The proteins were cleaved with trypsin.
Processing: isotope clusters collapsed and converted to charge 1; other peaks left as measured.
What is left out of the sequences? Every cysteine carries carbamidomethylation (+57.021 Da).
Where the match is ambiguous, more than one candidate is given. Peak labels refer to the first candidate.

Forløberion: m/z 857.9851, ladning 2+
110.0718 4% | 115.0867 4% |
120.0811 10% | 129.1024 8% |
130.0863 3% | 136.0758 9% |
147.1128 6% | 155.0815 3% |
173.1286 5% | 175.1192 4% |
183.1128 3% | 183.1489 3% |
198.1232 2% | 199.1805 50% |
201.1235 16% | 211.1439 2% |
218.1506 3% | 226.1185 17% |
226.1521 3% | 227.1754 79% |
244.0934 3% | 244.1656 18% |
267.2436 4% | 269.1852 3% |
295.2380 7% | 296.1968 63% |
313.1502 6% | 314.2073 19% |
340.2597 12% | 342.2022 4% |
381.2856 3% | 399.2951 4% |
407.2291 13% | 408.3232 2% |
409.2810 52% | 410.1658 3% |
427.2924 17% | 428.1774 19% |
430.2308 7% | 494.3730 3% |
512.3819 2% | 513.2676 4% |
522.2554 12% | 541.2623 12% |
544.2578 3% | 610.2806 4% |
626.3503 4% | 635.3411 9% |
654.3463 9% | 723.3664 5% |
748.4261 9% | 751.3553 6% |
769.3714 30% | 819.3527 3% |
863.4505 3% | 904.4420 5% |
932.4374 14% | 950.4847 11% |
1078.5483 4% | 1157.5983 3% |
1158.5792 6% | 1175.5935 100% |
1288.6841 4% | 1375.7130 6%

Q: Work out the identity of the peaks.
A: y1 +K = 147.11 | y2 +P = 244.17 | y3 +Y = 407.23 | y4 +D = 522.26 | y5 +L = 635.34 | y6 +L = 748.43 | y7 +D = 863.45 | y8 +S = 950.48 | y9 +Q = 1078.55 | y10 +P = 1175.59 | y11 +I = 1288.68 | y12 +S = 1375.71 | b2 +LL = 227.18 | b3 +L = 340.26 | b4 +S = 427.29 | y1-H2O = 129.10 | y1-NH3 = 130.09 | b4-H2O = 409.28 | a2 = 199.18 | a4 = 399.30 | int(LS-CO) = 173.13 | int(LS-H2O) = 183.11 | int(IP-CO) = 183.15 | int(PQ-CO) = 198.12 | int(LS) = 201.12 | int(IP) = 211.14 | int(PQ) = 226.12 | int(LLS-H2O) = 296.20 | int(PQS) = 313.15 | int(LLS) = 314.21 | int(DLL) = 342.20 | int(PQSD) = 428.18 | int(PQSDL) = 541.26 | int(PQSDLL) = 654.35 | imm Y = 136.08

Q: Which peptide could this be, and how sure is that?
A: LLLSIPQSDLLDYPK 0.99

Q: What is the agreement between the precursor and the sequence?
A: Against the calculated m/z of 857.9849, the error is +0.2 ppm.

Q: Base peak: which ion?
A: mz=1175.5935; ion=y10; description=the last 10 residues (PQSDLLDYPK), charge 1+

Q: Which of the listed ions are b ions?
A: b2, b3 and b4.

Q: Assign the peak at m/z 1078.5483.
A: Ion: y9. m/z: 1078.5483. Corresponds to the last 9 residues (QSDLLDYPK), charge 1+.